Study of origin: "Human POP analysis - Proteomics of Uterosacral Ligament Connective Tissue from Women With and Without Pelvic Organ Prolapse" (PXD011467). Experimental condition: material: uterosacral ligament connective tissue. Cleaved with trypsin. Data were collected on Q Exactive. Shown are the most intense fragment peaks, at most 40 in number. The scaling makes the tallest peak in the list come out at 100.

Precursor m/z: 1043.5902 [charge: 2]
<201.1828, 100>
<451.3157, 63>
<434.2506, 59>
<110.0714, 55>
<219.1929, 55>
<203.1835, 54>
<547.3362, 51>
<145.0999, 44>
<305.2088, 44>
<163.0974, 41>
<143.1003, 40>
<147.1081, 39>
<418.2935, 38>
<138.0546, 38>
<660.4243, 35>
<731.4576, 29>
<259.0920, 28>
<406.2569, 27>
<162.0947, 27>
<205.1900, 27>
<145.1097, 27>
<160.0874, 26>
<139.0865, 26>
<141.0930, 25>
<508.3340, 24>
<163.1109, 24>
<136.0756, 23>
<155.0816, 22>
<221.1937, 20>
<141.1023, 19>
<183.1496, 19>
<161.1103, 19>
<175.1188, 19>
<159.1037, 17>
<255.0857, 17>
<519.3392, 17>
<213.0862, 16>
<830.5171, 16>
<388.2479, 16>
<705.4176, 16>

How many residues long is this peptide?
13 amino acid residues.

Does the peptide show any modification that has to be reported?
Yes, an iTRAQ 8-plex tag on the N-terminus, carbamidomethylation on C7 and an iTRAQ 8-plex tag on K13.

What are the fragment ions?
whole tag (305.21) | a1 (406.26) | b1 (434.25) | y1 (451.32) | y2 (508.33) | a2 (519.34) | b2 (547.34) | b3 (660.42) | b4 (731.46) | b5 (830.52)

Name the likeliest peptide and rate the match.
[iTRAQ8plex]-ELLAVAC[Carbamidomethyl]EQFLGK[iTRAQ8plex]
Chance of being right: 99%

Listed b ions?
b1, b2, b3, b4 and b5.

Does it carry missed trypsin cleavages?
Count: 0.

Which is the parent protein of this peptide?
Flotillin-2 (FLOT2, Q14254), residues 82 to 94.

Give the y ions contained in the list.
y1 and y2.